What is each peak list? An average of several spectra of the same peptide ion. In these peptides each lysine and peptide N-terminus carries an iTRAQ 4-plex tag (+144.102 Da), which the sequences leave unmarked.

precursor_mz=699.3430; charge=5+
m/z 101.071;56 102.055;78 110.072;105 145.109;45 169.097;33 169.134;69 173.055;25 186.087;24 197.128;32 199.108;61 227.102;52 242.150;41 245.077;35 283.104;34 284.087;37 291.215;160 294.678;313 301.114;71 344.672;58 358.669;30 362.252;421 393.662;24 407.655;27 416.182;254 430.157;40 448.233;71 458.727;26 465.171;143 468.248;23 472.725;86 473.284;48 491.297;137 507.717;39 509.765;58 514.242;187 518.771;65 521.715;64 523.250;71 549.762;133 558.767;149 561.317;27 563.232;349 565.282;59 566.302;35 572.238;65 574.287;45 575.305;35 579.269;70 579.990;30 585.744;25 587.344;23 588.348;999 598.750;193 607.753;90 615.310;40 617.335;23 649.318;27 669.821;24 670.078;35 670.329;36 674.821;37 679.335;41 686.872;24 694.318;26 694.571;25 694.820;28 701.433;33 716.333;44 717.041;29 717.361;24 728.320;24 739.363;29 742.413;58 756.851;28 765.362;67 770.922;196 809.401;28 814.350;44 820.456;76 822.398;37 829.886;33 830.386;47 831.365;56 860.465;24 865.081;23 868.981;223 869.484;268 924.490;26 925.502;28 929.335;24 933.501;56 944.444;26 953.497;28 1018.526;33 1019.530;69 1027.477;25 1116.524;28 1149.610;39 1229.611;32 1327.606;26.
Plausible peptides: {"SFS[+79.9663]MHDLTAIQGDEPVGHRPYQTLPEAK": "likely, 75%", "S[+79.9663]FSMHDLTAIQGDEPVGHRPYQTLPEAK": "unlikely, 25%"}
The fragments leave the site open.
Source protein: Receptor expression-enhancing protein 3 (Reep3, Q99KK1) | Taxon: Mus musculus
Peak assignments, taking the likeliest candidate: 291.22 y1; 362.25 y2; 491.30 y3; 588.35 y4; 294.68 y4++; 701.43 y5; 742.41 y11++; 770.92 y12++; 820.46 y13++; 868.98 y14++; 933.50 y15++; 1019.53 y17++; 407.66 b5++; 929.34 b6; 465.17 b6++; 521.72 b7++; 572.24 b8++; 607.75 b9++; 1327.61 b10; 728.32 b11++; 814.35 b13++; 473.28 y3-H2O; 860.47 y14-NH3++; 924.49 y15-H2O++; 448.23 b3-H3PO4; 579.27 b4-H3PO4; 358.67 b5-H3PO4++; 831.37 b6-H3PO4; 416.18 b6-H3PO4++; 944.44 b7-H3PO4; 472.73 b7-H3PO4++; 523.25 b8-H3PO4++; 563.23 b8-H2O++; 1116.52 b9-H3PO4; 558.77 b9-H3PO4++; 598.75 b9-H2O++; 1229.61 b10-H3PO4; 615.31 b10-H3PO4++; 679.34 b11-H3PO4++; 765.36 b13-H3PO4++; 829.89 b14-H3PO4++; 169.13 internal PV-CO; 173.06 internal GD; 186.09 internal QG; 197.13 internal PV; 199.11 internal EP-CO; 227.10 internal EP; 242.15 internal IQ; 245.08 internal DE; 301.11 internal QGD; 430.16 internal QGDE; 101.07 Imm-Q; 102.06 Imm-E; 110.07 Imm-H; 145.11 intact tag; 830.39 b14-H3PO4++ isotope; 869.48 y14++ isotope

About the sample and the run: Source species: Mus musculus. Peptides were fragmented with HCD.